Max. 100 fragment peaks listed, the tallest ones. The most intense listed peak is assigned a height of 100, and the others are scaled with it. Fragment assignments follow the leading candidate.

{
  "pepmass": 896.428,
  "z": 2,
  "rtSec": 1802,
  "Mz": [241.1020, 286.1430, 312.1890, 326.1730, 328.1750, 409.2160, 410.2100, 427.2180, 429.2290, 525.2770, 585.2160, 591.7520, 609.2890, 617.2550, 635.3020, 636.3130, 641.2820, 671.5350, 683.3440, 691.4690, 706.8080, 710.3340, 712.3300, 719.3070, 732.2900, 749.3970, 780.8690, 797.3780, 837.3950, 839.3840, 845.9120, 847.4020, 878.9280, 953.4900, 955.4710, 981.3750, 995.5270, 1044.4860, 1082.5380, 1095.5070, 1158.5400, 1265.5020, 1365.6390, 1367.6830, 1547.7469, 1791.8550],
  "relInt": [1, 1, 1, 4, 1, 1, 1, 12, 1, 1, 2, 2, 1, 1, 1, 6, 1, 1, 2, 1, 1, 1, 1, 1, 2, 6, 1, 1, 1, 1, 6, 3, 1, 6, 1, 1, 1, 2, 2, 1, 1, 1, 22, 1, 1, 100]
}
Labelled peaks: y5 (636.3130) | y6 +I (749.3970) | y8 +GF (953.4900) | y9 +E (1082.5380) | y12 +PDA (1365.6390) | y14^2+ +LD (797.3780) | y15^2+ +P (845.9120) | b3 +TPL (312.1890) | b4 +D (427.2180) | b7 +PDA (710.3340) | b8 +E (839.3840) | y15-NH3^2+ (837.3950) | b4-H2O (409.2160) | p (1791.8550) | PLD internal (326.1730) | PLDPDA internal (609.2890) | PDAEGF internal (617.2550)
Proposed peptides:
1. TPLDPDAEGFIYSNPR, probability 99%
Modifications: none
Chemical formula: C80H118N20O27
Calculated mass: 1790.8475 Da
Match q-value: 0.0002
Measured neutral mass: 1790.841 Da

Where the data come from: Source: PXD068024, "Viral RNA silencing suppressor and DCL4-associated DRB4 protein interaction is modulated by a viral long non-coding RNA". This one is from Nicotiana benthamiana. Sample details: material: leaf; treatment: TurboID-EYFP-p14 (bait); extract: streptavidin enrichment of biotinylated proteins; dose: 200 µM biotin; time: 40 h post-infiltration plus 6 h biotin; method: timsTOF Pro 2, DDA. Enzyme: trypsin.